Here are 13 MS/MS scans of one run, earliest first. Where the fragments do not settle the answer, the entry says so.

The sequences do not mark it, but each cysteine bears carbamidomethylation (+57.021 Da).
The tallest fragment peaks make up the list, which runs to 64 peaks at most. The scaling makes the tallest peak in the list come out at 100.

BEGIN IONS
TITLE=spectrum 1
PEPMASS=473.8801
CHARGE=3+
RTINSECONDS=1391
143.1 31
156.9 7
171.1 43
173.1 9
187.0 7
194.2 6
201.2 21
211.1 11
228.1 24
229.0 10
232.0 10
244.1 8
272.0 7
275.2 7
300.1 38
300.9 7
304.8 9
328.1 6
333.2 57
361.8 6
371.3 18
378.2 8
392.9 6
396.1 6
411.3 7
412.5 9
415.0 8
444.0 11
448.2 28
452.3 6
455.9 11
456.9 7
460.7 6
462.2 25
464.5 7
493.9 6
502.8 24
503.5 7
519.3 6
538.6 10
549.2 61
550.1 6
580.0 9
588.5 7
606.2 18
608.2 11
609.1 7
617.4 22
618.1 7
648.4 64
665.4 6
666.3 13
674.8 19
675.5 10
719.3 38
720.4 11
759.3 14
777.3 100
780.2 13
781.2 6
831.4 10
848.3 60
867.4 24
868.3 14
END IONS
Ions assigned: [(333.2, "y3"), (462.2, "y4"), (666.3, "y6"), (780.2, "y7"), (867.4, "y8"), (502.8, "y9 2+"), (538.6, "y10 2+"), (617.4, "y12 2+"), (674.8, "y13 2+"), (187.0, "b2"), (244.1, "b3"), (173.1, "b4 2+"), (608.2, "y12-H2O 2+"), (328.1, "b4-NH3"), (580.0, "b12 2+ or y11-H2O 2+"), (781.2, "y7 isotope"), (868.3, "y8 isotope")]
Peptide: AN[Deamidated]GTAHSNGFEASR - 98%

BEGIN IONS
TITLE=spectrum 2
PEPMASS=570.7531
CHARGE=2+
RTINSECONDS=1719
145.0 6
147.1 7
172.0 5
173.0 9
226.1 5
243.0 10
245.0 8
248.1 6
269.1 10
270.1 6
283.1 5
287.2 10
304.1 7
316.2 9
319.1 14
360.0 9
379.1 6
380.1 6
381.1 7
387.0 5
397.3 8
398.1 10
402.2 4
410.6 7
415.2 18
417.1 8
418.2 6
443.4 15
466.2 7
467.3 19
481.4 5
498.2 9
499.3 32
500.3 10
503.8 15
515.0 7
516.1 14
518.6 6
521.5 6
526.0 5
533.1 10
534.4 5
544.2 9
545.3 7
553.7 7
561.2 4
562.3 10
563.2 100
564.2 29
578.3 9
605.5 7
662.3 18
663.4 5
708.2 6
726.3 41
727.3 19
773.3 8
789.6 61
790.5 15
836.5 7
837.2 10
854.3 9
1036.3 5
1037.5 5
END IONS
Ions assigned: [(147.1, "y1"), (248.1, "y2"), (319.1, "y3"), (466.2, "y4"), (563.2, "y5"), (726.3, "y6"), (854.3, "y7"), (173.0, "b2"), (287.2, "b3"), (415.2, "b4"), (578.3, "b5"), (708.2, "y6-H2O"), (836.5, "y7-H2O"), (837.2, "y7-NH3"), (269.1, "b3-H2O"), (398.1, "b4-NH3"), (561.2, "b5-NH3"), (145.0, "a2"), (564.2, "y5 isotope"), (727.3, "y6 isotope")]
Peptide: N[Deamidated]GNQYPM[Oxidation]ATK - 95%

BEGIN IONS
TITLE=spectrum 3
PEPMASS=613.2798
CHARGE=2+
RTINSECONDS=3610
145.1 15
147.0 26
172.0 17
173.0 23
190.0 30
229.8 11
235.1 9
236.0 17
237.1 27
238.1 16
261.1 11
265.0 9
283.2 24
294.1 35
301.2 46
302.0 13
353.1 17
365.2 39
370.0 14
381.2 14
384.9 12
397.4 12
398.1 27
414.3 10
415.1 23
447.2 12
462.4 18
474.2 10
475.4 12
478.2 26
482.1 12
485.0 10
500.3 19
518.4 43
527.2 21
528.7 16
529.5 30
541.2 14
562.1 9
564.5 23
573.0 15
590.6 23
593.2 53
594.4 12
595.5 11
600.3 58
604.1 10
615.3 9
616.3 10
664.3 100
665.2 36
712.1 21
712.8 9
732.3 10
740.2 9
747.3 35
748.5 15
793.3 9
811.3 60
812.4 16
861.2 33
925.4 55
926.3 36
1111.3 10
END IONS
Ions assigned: [(147.0, "y1"), (294.1, "y2"), (365.2, "y3"), (478.2, "y4"), (593.2, "y5"), (664.3, "y6"), (811.3, "y7"), (925.4, "y8"), (527.2, "y9 2+"), (173.0, "b2"), (301.2, "b3"), (415.1, "b4"), (562.1, "b5"), (861.2, "b8"), (793.3, "y7-H2O"), (398.1, "b4-NH3"), (145.1, "a2"), (604.1, "prec-H2O 2+"), (665.2, "y6 isotope"), (812.4, "y7 isotope"), (926.3, "y8 isotope")]
Peptide: N[Deamidated]GQNFADLAM[Oxidation]K - 98%

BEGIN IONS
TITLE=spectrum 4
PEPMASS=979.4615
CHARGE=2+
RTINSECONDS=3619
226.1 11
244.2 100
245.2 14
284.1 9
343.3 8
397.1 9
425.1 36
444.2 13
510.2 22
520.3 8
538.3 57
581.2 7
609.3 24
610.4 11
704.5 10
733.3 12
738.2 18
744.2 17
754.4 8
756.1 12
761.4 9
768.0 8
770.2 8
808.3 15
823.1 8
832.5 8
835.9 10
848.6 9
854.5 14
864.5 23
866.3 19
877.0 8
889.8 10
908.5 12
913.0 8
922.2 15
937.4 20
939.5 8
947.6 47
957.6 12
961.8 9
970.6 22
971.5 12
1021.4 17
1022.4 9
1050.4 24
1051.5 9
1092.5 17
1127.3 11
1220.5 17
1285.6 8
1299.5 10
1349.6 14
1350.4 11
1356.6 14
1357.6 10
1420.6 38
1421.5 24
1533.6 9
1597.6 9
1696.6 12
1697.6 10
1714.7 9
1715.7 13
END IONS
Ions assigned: [(244.2, "y2"), (343.3, "y3"), (444.2, "y4"), (761.4, "y7"), (908.5, "y8"), (1021.4, "y9"), (1092.5, "y10"), (1220.5, "y11"), (1349.6, "y12"), (1420.6, "y13"), (1533.6, "y14"), (835.9, "y15 2+"), (864.5, "y16 2+"), (922.2, "y17 2+"), (425.1, "b4"), (538.3, "b5"), (609.3, "b6"), (738.2, "b7"), (866.3, "b8"), (937.4, "b9"), (1050.4, "b10"), (808.3, "b15 2+"), (1714.7, "b16"), (226.1, "y2-H2O"), (744.2, "y7-NH3"), (1597.6, "b15-H2O"), (1696.6, "b16-H2O"), (397.1, "a4"), (510.2, "a5"), (581.2, "a6"), (970.6, "prec-H2O 2+"), (610.4, "b6 isotope"), (1022.4, "y9 isotope"), (1051.5, "b10 isotope"), (1350.4, "y12 isotope"), (1421.5, "y13 isotope")]
Peptide: DN[Deamidated]GHIAEQAIM[Oxidation]TTDTVPK - 98%

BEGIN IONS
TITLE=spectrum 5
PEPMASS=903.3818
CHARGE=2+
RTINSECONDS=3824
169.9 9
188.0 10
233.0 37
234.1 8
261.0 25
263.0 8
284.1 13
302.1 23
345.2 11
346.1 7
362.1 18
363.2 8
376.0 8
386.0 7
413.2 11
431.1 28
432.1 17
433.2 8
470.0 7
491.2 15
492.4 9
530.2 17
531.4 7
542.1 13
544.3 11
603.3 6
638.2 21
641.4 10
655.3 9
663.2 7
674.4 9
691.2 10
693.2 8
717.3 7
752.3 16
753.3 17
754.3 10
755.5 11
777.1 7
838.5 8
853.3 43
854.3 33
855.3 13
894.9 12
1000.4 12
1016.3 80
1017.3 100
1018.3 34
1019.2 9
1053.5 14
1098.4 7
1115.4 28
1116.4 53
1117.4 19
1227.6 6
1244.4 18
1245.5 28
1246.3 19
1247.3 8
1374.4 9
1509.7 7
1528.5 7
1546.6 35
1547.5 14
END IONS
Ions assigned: [(362.1, "y3"), (491.2, "y4"), (638.2, "y5"), (752.3, "y6"), (853.3, "y7"), (1016.3, "y8"), (1115.4, "y9"), (1244.4, "y10"), (261.0, "b2"), (376.0, "b3"), (691.2, "b6"), (345.2, "y3-NH3"), (1098.4, "y9-NH3"), (1227.6, "y10-NH3"), (1528.5, "y13-NH3"), (233.0, "a2"), (663.2, "a6")]
Peptide: MEN[Deamidated]GEEVYTNFENTK - 98%

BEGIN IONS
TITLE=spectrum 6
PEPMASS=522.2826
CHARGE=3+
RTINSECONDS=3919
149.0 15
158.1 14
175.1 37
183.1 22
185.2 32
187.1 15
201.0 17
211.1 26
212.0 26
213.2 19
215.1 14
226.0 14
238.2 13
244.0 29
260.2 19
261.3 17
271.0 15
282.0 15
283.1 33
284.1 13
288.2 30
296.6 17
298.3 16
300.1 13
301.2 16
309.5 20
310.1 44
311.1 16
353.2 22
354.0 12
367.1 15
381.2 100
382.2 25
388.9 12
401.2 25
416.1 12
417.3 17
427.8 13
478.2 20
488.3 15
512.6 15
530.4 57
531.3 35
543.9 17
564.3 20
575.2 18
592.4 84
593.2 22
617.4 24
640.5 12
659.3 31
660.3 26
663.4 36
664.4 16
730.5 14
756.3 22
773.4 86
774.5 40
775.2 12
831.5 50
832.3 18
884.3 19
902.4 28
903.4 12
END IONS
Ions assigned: [(175.1, "y1"), (288.2, "y2"), (401.2, "y3"), (530.4, "y4"), (659.3, "y5"), (773.4, "y6"), (902.4, "y7"), (211.1, "b2"), (310.1, "b3"), (381.2, "b4"), (478.2, "b5"), (592.4, "b6"), (663.4, "b7"), (158.1, "y1-NH3"), (183.1, "a2"), (353.2, "a4"), (564.3, "a6"), (382.2, "b4 isotope"), (593.2, "b6 isotope"), (664.4, "b7 isotope"), (774.5, "y6 isotope"), (903.4, "y7 isotope")]
Peptide: PLVAPNAENEELLR - 99%

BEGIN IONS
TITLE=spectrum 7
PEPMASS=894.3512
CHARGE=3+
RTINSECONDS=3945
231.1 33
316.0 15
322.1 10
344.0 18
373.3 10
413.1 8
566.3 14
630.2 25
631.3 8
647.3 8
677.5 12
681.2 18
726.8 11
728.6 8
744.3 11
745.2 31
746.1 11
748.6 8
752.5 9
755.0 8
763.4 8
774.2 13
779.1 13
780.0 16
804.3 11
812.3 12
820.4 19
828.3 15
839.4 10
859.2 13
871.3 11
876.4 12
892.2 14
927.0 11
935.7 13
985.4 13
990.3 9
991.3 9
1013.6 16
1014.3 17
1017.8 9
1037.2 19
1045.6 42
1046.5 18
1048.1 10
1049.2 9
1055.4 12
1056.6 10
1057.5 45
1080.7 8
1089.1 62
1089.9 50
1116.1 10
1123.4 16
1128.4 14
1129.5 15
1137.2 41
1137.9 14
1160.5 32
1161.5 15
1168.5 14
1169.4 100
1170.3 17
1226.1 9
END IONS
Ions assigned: [(322.1, "y2"), (630.2, "y5"), (745.2, "y6"), (373.3, "y6 2+"), (892.2, "y7"), (1055.4, "y8"), (752.5, "y12 2+"), (871.3, "y14 2+"), (1045.6, "y17 2+"), (1089.1, "y18 2+"), (1169.4, "y19 2+"), (1226.1, "y20 2+"), (231.1, "b2"), (344.0, "b3"), (1160.5, "y19-H2O 2+"), (631.3, "y5 isotope"), (746.1, "y6 isotope")]
Peptide: DDICSGYETHGEFDYFN[Deamidated]GNHM[Oxidation]R - 80%; or DDICSGYETHGEFDYFNGN[Deamidated]HM[Oxidation]R - 10%

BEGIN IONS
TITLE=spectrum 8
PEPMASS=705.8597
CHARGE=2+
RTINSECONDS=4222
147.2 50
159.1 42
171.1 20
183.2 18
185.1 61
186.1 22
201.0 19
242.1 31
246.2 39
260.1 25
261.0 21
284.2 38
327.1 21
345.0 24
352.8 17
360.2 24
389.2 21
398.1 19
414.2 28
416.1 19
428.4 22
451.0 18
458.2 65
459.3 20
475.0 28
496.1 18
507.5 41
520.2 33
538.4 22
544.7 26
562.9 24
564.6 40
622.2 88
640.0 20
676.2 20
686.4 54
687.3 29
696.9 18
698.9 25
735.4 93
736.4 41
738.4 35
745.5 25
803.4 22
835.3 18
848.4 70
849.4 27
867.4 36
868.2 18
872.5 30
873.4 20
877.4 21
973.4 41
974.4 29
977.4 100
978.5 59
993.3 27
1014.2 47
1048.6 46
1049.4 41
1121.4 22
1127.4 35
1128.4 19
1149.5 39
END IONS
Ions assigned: [(147.2, "y1"), (246.2, "y2"), (360.2, "y3"), (475.0, "y4"), (622.2, "y5"), (735.4, "y6"), (848.4, "y7"), (977.4, "y8"), (1048.6, "y9"), (1149.5, "y10"), (676.2, "b7"), (345.0, "b4-H2O"), (416.1, "b5-H2O"), (696.9, "prec-H2O 2+"), (736.4, "y6 isotope"), (849.4, "y7 isotope"), (978.5, "y8 isotope")]
Peptide: SSSTAELIFN[Deamidated]NVK - 70%; or SSSTAELIFNN[Deamidated]VK - 30%

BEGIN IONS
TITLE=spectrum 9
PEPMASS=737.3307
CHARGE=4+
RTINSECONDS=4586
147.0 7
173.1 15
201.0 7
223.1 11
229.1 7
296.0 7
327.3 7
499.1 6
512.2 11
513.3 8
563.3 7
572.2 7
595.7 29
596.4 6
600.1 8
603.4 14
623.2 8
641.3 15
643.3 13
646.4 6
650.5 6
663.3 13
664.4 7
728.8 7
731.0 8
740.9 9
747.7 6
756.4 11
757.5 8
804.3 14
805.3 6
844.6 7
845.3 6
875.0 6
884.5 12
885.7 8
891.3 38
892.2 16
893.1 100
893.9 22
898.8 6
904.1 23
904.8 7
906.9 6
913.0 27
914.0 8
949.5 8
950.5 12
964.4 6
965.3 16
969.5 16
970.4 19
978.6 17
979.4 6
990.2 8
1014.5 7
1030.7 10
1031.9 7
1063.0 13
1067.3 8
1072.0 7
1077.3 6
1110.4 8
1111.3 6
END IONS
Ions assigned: [(147.0, "y1"), (512.2, "y4"), (641.3, "y5"), (804.3, "y6"), (891.3, "y7"), (990.2, "y8"), (201.0, "b2"), (663.3, "b11 2+"), (756.4, "b12 2+"), (913.0, "b15 2+"), (978.6, "b16 2+"), (623.2, "y5-H2O"), (904.1, "b15-H2O 2+"), (969.5, "b16-H2O 2+"), (173.1, "a2"), (1063.0, "b18-NH3 2+ or b18-H2O 2+"), (805.3, "y6 isotope"), (892.2, "y7 isotope")]
Peptide: SLQFHMTPM[Oxidation]VHWPESMVSYESYDK as its M+1 isotope - 80%; or SLQFHM[Oxidation]TPMVHWPESMVSYESYDK as its M+1 isotope - 15%

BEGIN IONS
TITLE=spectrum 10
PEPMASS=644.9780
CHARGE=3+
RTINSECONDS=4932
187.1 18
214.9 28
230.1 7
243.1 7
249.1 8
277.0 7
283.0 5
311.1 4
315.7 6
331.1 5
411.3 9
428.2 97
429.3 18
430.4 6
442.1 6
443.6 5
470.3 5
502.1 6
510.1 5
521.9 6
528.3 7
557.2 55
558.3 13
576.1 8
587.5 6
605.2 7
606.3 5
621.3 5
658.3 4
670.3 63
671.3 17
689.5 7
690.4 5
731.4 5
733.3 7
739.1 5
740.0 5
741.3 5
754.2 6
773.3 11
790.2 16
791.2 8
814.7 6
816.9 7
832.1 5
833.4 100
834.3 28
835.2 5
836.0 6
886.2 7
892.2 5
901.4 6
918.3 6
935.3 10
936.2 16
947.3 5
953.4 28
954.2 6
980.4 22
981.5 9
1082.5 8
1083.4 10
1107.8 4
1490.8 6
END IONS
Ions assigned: [(331.1, "y3"), (428.2, "y4"), (557.2, "y5"), (670.3, "y6"), (833.4, "y7"), (980.4, "y8"), (605.2, "b5"), (790.2, "b7"), (953.4, "b8"), (658.3, "b6-H2O"), (773.3, "b7-NH3"), (935.3, "b8-H2O"), (1082.5, "b9-H2O"), (1083.4, "b9-NH3"), (187.1, "a2"), (214.9, "y4 2+ or b2"), (429.3, "y4 isotope"), (558.3, "y5 isotope"), (671.3, "y6 isotope"), (791.2, "b7 isotope"), (834.3, "y7 isotope"), (954.2, "b8 isotope"), (981.5, "y8 isotope")]
Peptide: TLTQ[Deamidated]CANYFYIEPGVR - 80%; or TLTQCAN[Deamidated]YFYIEPGVR - 10%

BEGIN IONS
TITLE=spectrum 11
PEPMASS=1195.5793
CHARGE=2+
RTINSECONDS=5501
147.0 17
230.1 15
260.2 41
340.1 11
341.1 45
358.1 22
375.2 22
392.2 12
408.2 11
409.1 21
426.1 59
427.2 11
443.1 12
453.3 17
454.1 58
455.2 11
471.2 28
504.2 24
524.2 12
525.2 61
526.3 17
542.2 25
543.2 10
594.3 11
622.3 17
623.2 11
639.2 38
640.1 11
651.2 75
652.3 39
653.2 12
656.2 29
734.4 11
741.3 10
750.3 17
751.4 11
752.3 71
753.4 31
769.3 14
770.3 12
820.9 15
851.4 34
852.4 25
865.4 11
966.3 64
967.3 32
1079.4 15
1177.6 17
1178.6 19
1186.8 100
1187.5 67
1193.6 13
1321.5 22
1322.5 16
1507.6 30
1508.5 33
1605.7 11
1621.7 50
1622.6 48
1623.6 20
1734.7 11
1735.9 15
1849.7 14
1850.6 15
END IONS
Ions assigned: [(147.0, "y1"), (260.2, "y2"), (375.2, "y3"), (504.2, "y4"), (651.2, "y5"), (750.3, "y6"), (851.4, "y7"), (966.3, "y8"), (1079.4, "y9"), (1193.6, "y10"), (1321.5, "y11"), (1507.6, "y13"), (1621.7, "y14"), (1734.7, "y15"), (471.2, "b4"), (542.2, "b5"), (656.2, "b6"), (769.3, "b7"), (340.1, "b3-H2O"), (341.1, "b3-NH3"), (454.1, "b4-NH3"), (524.2, "b5-H2O"), (525.2, "b5-NH3"), (639.2, "b6-NH3"), (752.3, "b7-NH3"), (865.4, "b8-H2O"), (443.1, "a4"), (741.3, "a7"), (358.1, "b3 or y3-NH3"), (1186.8, "prec-H2O 2+"), (1187.5, "prec-NH3 2+"), (455.2, "b4-NH3 isotope"), (526.3, "b5-NH3 isotope"), (543.2, "b5 isotope"), (640.1, "b6-NH3 isotope"), (652.3, "y5 isotope"), (753.4, "b7-NH3 isotope"), (967.3, "y8 isotope"), (1322.5, "y11 isotope"), (1508.5, "y13 isotope"), (1622.6, "y14 isotope")]
Peptide: QN[Deamidated]NIANINGEQNIDTVFEDIK - 65%; or QNN[Deamidated]IANINGEQNIDTVFEDIK - 30%

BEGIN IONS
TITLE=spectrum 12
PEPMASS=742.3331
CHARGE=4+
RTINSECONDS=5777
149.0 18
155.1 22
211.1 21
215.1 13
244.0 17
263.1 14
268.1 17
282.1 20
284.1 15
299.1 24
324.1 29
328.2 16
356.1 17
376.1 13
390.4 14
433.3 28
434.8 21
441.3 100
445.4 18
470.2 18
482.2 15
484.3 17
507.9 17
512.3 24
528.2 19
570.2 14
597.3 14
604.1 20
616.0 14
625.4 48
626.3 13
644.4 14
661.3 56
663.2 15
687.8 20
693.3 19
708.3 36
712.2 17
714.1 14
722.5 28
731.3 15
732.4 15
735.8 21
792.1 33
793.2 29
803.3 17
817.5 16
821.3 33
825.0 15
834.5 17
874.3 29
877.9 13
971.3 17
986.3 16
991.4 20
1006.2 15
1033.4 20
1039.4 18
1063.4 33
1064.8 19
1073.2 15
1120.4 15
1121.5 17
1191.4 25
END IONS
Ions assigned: [(284.1, "y2"), (470.2, "y4"), (803.3, "y7"), (874.3, "y8"), (1120.4, "y10"), (1191.4, "y11"), (991.4, "y18 2+"), (661.3, "y18 3+"), (708.3, "b6"), (821.3, "b7"), (1073.2, "y19 2+ or b19-H2O 2+")]
Peptide: TM[Oxidation]QPYAIYNEDGLDFADMAAYVADHK as its M+1 isotope - 70%; or TMQPYAIYNEDGLDFADM[Oxidation]AAYVADHK as its M+1 isotope - 5%

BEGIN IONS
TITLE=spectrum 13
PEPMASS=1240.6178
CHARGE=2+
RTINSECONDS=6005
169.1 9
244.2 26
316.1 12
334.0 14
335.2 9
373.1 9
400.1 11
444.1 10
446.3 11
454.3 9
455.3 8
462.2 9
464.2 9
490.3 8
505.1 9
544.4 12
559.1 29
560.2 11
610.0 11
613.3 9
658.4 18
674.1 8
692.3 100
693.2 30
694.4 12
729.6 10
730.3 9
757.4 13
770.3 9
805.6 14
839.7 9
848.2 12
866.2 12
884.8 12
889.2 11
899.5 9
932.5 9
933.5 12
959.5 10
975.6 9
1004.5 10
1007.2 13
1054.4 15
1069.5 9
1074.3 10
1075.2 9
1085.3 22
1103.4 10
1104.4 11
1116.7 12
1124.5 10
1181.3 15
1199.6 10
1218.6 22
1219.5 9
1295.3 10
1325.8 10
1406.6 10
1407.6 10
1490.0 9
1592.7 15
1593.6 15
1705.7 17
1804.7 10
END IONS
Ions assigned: [(464.2, "y4"), (692.3, "y6"), (805.6, "y7"), (933.5, "y8"), (1103.4, "y10"), (1218.6, "y11"), (1406.6, "y13"), (1592.7, "y15"), (1705.7, "y16"), (1804.7, "y17"), (334.0, "b3"), (490.3, "b5"), (446.3, "y4-H2O"), (316.1, "b3-H2O"), (373.1, "b4-H2O"), (559.1, "b6-H2O"), (658.4, "b7-H2O"), (757.4, "b8-H2O"), (462.2, "a5"), (975.6, "a10"), (1074.3, "b11 or y21 2+"), (560.2, "b6-H2O isotope"), (693.2, "y6 isotope"), (1219.5, "y11 isotope"), (1407.6, "y13 isotope"), (1593.6, "y15 isotope")]
Peptide: FEGGVSVVLDASTN[Deamidated]GIQLPMETSK - 98%

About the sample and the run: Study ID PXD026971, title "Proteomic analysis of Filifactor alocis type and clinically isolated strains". Material from Filifactor alocis was analysed. The sample: material: cells; medium: fastidious anaerobe agar; time: 3 days; extract: tryptic digest (PreOmics iST). enzyme=trypsin. Mass spectrometer Orbitrap Fusion, fragmentation HCD. Low-resolution MS/MS; allow 0.5 m/z on fragment masses.